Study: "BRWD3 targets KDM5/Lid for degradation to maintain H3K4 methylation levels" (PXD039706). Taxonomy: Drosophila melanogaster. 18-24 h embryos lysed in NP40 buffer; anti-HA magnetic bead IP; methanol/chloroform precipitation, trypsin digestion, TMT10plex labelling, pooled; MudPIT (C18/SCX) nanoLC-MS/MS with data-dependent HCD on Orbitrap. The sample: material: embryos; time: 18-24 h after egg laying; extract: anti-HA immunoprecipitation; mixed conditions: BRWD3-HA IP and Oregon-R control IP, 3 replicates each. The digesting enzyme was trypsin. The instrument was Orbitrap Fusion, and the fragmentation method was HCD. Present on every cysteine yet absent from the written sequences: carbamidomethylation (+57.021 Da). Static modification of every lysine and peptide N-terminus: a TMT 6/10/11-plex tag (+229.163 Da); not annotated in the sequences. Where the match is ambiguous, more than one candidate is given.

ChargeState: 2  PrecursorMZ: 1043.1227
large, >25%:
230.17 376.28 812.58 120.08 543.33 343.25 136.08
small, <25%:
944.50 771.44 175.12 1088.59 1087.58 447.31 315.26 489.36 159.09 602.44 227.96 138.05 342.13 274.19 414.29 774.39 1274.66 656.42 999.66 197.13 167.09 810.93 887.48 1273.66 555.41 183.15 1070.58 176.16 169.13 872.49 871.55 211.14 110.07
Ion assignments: 159.09: Imm-W; 183.15: int PL-CO; 211.14: int PL; 230.17: tag ion; 315.26: a1; 343.25: b1; 376.28: y1; 414.29: b2; 489.36: y2; 543.33: b3; 602.44: y3; 656.42: b4; 771.44: b5; 812.58: y5; 872.49: b6; 1087.58: b8; 1088.59: b8 isotope; 1273.66: b9; 1274.66: b9 isotope
Peptide: IAELDTSQWPLLLK
Match probability: 0.99
Chemical formula: C92[13C]8H163N19[15N]2O26; Monoisotopic mass: 2084.2287 Da; Order not shown by the fragments: S7-Q8, P10-L11